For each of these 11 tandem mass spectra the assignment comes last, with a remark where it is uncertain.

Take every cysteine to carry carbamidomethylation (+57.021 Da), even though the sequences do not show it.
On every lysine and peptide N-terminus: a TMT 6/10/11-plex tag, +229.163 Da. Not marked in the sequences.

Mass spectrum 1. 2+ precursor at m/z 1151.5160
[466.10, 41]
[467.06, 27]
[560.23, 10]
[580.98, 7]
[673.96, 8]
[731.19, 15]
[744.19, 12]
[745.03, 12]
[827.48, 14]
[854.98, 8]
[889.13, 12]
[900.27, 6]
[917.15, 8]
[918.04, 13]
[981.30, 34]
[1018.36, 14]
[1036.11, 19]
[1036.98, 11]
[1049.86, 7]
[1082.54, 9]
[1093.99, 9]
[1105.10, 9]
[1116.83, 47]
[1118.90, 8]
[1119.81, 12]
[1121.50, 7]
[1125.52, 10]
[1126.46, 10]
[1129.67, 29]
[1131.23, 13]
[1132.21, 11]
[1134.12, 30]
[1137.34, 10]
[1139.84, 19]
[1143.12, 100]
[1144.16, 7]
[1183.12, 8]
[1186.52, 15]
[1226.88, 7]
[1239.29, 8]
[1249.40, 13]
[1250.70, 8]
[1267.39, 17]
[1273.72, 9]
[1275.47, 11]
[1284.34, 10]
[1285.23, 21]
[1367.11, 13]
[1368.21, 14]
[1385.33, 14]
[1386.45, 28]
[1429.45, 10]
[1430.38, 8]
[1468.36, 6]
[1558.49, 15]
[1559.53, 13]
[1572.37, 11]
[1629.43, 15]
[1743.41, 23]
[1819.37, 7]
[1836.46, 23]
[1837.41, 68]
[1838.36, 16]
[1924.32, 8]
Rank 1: SNENGWTTFYEYDSFGR
Posterior probability: 99%
Protein's organism: Mus musculus
Ion assignments:
mz,ion
466.10,y4
560.23,b3
580.98,y5
673.96,b4
731.19,b5
744.19,y6
854.98,y7-H2O
889.13,a6
900.27,b6-NH3
917.15,b6
1018.36,b7
1036.11,y8
1036.98,y8 13C
1143.12,prec-NH3++
1183.12,y9
1249.40,b9-NH3
1267.39,y10-NH3
1284.34,y10
1385.33,y11
1429.45,b10
1430.38,b10 13C
1558.49,b11
1559.53,b11 13C
1836.46,b13

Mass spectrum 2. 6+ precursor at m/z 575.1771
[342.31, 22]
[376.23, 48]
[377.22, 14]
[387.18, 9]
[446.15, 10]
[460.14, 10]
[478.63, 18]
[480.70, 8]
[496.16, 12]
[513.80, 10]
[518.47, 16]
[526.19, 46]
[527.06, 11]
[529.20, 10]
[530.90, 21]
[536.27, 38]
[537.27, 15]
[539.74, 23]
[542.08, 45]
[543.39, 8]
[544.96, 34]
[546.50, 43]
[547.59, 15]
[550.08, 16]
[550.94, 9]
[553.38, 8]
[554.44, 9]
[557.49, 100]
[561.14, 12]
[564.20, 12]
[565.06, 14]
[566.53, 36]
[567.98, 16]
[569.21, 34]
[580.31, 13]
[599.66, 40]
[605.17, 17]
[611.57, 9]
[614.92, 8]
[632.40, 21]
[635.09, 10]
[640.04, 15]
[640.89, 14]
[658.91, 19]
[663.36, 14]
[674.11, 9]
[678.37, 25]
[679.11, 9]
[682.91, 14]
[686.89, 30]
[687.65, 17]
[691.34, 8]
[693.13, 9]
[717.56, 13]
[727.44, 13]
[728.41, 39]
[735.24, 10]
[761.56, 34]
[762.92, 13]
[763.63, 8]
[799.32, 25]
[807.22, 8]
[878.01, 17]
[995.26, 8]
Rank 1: STKPSLSPGKPQSSLVIPASLFCK
Posterior probability: 90%
Protein's organism: Mus musculus
Ion assignments:
mz,ion
376.23,y1
377.22,y1 13C
536.27,y2
537.27,y2 13C
580.31,b7++
761.56,b16+++

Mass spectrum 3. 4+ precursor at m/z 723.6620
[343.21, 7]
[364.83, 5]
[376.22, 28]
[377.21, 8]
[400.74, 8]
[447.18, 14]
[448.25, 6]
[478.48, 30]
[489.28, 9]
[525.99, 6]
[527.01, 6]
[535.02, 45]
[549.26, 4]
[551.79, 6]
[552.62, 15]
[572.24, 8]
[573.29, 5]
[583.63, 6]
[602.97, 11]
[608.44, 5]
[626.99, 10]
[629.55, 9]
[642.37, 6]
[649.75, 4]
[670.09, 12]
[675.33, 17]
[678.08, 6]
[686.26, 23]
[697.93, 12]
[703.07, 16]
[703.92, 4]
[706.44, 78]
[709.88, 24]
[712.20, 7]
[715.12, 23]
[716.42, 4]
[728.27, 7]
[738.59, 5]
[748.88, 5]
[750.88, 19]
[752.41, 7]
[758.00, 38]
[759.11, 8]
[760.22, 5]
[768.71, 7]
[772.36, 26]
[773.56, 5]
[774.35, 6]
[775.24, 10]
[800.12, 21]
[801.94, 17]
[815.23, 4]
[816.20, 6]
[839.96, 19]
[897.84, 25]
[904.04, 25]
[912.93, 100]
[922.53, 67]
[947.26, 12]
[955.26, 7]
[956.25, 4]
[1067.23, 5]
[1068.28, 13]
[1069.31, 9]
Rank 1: LPSQGNELPNPSVVLSTNSPAALK
Posterior probability: 90%
Protein's organism: Mus musculus
Ion assignments:
mz,ion
343.21,b1
376.22,y1
377.21,y1 13C
478.48,b7++
489.28,y2
535.02,b8++
715.12,y12++
912.93,y16++
922.53,b16-H2O++

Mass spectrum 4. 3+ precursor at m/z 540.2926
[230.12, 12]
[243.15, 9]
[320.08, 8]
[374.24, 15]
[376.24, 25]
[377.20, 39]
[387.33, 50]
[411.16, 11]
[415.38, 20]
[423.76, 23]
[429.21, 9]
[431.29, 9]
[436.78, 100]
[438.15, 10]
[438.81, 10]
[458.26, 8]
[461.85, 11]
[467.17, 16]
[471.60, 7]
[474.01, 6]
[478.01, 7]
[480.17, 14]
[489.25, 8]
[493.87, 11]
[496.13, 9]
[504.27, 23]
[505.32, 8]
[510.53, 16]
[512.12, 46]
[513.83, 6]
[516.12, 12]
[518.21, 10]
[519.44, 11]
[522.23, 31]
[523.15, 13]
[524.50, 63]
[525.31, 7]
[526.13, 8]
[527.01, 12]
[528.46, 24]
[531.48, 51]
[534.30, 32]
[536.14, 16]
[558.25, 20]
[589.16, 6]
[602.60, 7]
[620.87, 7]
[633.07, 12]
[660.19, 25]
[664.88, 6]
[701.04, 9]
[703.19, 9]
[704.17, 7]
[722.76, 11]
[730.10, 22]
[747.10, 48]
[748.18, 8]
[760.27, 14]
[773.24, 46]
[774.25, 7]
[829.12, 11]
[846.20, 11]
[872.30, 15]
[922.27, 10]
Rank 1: GLPYLVNEDDVR
Posterior probability: 90%
Ion assignments:
mz,ion
374.24,y6++
423.76,y7++
436.78,b6++
480.17,y8++
493.87,b7++
534.30,prec-H2O+++
558.25,b8++
633.07,y5
660.19,b4
722.76,b11++
747.10,y6
748.18,y6 13C
773.24,b5
774.25,b5 13C
846.20,y7
872.30,b6

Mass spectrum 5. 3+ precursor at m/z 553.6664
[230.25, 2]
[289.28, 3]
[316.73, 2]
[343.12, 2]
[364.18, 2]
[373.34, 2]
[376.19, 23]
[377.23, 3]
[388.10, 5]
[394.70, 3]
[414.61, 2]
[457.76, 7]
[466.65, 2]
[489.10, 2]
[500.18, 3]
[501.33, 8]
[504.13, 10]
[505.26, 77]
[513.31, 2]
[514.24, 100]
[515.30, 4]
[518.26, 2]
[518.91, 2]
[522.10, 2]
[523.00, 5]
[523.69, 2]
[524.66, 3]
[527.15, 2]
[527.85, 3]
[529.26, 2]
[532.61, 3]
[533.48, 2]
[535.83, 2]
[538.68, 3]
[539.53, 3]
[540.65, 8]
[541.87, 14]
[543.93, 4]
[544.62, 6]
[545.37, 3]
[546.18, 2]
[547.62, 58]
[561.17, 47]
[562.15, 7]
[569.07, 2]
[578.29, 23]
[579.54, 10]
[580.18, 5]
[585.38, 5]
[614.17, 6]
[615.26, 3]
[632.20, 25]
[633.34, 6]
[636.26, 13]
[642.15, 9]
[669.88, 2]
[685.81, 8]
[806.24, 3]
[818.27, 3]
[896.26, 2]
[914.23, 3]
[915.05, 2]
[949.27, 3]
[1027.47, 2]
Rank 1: GLGEVAGTIAGQK
Posterior probability: 95%
Protein's organism: Mus musculus
Ion assignments:
mz,ion
376.19,y1
377.23,y1 13C
457.76,b8++
504.13,y2
505.26,b9-H2O++
514.24,b9++
547.62,prec-H2O+++
561.17,y3
562.15,y3 13C
578.29,b11++
632.20,y4
642.15,b12++
1027.47,b9

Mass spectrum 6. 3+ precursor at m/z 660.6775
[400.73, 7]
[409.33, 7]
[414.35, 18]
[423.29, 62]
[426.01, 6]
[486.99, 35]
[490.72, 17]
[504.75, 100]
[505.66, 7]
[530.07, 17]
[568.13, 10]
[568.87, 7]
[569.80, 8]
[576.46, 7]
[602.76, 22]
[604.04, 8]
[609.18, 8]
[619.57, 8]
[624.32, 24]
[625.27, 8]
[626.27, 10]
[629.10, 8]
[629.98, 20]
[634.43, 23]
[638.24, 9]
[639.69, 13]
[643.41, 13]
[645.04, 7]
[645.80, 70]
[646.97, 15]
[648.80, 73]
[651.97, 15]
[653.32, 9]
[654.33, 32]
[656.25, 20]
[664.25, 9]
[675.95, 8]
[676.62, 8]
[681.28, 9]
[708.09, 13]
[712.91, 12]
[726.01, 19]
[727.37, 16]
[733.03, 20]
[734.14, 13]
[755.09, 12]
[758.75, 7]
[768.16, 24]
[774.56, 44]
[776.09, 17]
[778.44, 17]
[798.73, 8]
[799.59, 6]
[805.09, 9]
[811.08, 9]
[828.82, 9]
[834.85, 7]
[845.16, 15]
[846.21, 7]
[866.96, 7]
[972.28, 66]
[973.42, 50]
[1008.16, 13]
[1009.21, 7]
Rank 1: DYLSHYPVFVGSGPGR
Posterior probability: 90%
Protein's organism: Mus musculus
Ion assignments:
mz,ion
423.29,b5++
486.99,y10++
504.75,b6++
530.07,y6
568.13,y11++
602.76,b8++
629.10,y7
708.09,b4
726.01,b10++
776.09,y8
845.16,b5
846.21,b5 13C
972.28,y10
973.42,y10 13C
1008.16,b6
1009.21,b6 13C

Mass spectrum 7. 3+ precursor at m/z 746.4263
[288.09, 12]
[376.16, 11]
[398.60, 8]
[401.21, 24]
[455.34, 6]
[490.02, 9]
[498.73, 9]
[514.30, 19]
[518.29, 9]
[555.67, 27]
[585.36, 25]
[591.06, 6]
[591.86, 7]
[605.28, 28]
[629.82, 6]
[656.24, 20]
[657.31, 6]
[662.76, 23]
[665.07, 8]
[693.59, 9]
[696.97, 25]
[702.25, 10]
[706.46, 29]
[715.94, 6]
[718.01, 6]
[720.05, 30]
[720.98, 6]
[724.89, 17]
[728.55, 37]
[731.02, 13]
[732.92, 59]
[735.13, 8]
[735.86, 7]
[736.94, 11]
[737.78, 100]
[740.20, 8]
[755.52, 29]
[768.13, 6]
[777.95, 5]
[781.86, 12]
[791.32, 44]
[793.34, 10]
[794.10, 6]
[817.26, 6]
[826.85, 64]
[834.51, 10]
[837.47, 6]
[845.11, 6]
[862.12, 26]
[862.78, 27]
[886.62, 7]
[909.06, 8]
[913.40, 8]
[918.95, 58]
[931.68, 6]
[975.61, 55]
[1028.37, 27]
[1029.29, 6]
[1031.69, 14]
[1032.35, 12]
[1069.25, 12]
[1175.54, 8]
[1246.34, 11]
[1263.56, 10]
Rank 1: HVVCALSGGVDSAVAALLLR
Posterior probability: 99%
Protein's organism: Mus musculus
Ion assignments:
mz,ion
288.09,y2
398.60,b5++
401.21,y3
455.34,b6++
498.73,b7++
514.30,y4
585.36,y5
605.28,b10++
656.24,y6
657.31,y6 13C
662.76,b11++
665.07,y14++
706.46,b12++
732.92,b13-H2O++
755.52,y7
791.32,b14++
826.85,b15++
862.78,b16++
886.62,y18++
913.40,y9
918.95,b17++
975.61,b18++
1028.37,y10
1029.29,y10 13C
1032.35,b19++

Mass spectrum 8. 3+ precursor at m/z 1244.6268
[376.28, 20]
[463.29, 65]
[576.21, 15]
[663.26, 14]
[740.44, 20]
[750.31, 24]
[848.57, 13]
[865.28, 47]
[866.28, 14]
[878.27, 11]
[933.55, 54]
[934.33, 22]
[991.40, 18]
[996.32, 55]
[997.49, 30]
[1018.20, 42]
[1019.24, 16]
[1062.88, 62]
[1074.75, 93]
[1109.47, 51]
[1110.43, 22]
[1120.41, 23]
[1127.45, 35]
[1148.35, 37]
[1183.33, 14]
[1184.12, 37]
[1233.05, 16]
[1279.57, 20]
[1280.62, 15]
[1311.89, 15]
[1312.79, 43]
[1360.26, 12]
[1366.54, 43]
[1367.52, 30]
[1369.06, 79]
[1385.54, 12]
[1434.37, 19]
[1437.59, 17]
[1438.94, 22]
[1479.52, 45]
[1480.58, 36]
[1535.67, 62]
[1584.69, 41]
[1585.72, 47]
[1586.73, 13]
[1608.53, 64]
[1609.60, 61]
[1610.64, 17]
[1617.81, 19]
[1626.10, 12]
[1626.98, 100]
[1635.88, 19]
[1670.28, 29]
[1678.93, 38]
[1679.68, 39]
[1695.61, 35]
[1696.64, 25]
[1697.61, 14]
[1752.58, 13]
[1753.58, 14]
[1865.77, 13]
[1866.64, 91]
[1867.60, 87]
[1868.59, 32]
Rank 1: TTTSEELEDMLESGNPAIFASGIIMDSSISK
Posterior probability: 99%
Protein's organism: Mus musculus
Ion assignments:
mz,ion
463.29,y2
576.21,y3
663.26,y4
750.31,y5
865.28,y6
866.28,y6 13C
878.27,b6
933.55,y16++
991.40,b7
996.32,y7
997.49,y7 13C
1062.88,y19++
1074.75,b18++
1109.47,y8
1110.43,y8 13C
1120.41,b8
1127.45,y20++
1148.35,b19++
1183.33,b20++ or y21++
1279.57,y10
1280.62,y10 13C
1311.89,b23++
1366.54,y11
1367.52,y11 13C
1369.06,b24++
1434.37,b25++
1437.59,y12
1479.52,b11
1480.58,b11 13C
1535.67,b27++
1584.69,y13
1585.72,y13 13C
1608.53,b12
1609.60,b12 13C
1626.10,b29-H2O++
1678.93,b30++
1695.61,b13
1696.64,b13 13C
1752.58,b14
1753.58,b14 13C
1865.77,y16
1866.64,b15
1867.60,b15 13C

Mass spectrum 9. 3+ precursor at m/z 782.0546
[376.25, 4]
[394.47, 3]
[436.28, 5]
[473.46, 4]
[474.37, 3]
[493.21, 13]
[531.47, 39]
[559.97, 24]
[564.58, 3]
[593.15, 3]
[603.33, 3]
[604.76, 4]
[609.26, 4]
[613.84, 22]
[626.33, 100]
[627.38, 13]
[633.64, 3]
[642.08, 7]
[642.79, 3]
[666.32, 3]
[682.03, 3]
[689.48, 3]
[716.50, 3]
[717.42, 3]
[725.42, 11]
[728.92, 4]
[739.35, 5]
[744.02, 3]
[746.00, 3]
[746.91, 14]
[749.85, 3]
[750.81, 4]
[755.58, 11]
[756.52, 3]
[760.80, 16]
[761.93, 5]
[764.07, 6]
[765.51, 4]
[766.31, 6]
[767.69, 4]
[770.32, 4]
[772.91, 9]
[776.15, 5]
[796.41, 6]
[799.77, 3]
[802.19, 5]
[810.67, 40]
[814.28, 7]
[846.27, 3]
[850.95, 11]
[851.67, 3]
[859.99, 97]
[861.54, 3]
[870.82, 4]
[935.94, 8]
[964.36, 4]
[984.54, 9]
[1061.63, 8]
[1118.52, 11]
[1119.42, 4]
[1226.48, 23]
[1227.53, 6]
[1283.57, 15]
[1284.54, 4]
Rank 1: AASGGSS(+79.97)GENVGPPAAVPGPLSR
Posterior probability: 35%
Close rivals: AASGGS(+79.97)SGENVGPPAAVPGPLSR 35%; AAS(+79.97)GGSSGENVGPPAAVPGPLSR 20%
Ion assignments under the best match:
mz,ion
531.47,y11++
559.97,y12++
613.84,b11++
626.33,y6
627.38,y6 13C
666.32,y14++
725.42,y7
739.35,b14++
796.41,y8
810.67,b16++
850.95,b17-H2O++
859.99,b17++
1061.63,y11
1118.52,y12
1119.42,y12 13C
1226.48,b11
1227.53,b11 13C
1283.57,b12
1284.54,b12 13C

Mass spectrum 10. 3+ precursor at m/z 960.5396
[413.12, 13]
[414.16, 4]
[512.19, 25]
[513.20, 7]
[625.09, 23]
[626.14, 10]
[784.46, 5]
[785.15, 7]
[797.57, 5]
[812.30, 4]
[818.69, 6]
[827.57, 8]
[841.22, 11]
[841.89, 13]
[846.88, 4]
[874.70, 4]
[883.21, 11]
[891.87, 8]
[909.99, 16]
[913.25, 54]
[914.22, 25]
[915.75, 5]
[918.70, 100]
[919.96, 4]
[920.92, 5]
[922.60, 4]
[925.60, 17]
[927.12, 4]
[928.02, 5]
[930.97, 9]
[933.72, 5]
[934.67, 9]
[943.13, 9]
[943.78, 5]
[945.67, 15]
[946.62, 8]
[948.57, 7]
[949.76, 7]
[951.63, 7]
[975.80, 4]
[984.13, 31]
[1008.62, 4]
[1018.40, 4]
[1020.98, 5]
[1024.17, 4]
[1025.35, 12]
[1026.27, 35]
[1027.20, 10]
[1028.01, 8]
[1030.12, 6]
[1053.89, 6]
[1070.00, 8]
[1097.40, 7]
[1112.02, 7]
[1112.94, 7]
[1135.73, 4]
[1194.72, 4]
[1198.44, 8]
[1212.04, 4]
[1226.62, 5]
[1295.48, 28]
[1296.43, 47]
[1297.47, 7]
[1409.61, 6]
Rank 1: LLNLQTLSLDGNGLTALPDELGNLR
Posterior probability: 90%
Protein's organism: Mus musculus
Ion assignments:
mz,ion
827.57,y16++
841.89,b14++
891.87,b15++
913.25,y8
914.22,y8 13C
918.70,b16-H2O++ or y18-H2O++
984.13,b17++ or y19++
1025.35,b7
1026.27,y9
1027.20,y9 13C
1097.40,y10
1198.44,y11
1296.43,b23++

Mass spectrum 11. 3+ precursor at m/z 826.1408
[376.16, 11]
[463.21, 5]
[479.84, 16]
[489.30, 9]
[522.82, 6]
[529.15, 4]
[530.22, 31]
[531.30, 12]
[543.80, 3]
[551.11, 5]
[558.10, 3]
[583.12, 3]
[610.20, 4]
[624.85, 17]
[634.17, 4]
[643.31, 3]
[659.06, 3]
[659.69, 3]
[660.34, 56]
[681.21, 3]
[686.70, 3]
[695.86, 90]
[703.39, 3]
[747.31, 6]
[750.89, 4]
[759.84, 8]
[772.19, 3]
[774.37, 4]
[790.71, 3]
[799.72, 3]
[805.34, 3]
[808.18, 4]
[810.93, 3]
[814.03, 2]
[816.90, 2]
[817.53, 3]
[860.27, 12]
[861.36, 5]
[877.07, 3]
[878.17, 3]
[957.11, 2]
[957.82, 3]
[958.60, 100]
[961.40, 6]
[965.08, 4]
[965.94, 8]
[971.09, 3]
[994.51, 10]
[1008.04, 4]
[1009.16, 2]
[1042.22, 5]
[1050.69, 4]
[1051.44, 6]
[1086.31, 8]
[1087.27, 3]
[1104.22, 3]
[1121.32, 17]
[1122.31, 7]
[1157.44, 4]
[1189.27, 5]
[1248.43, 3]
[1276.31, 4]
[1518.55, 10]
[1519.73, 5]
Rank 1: AYAVILTTGEAAQPSADVLK
Posterior probability: 99%
Protein's organism: Mus musculus
Ion assignments:
mz,ion
376.16,y1
479.84,y7++
489.30,y2
624.85,b10++
634.17,b4
660.34,b11++
695.86,b12++
703.39,y4
747.31,b5
759.84,b13++
774.37,y5
860.27,b6
958.60,y7
961.40,b7
994.51,b18++
1157.44,y9
1248.43,b10
1518.55,b13
1519.73,b13 13C

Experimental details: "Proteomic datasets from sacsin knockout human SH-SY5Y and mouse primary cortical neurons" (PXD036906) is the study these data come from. Sample source (organism): Mus musculus. Lysates acetone precipitated, reduced, alkylated, trypsin digested, TMT labelled and mixed, high pH reversed-phase fractionated into 24 concatenated fractions; nanoLC C18 on Orbitrap Fusion Lumos in SPS-MS3 mode. Enzyme: trypsin. Ion dissociation was performed by CID. Fragment tolerance: 0.5 m/z.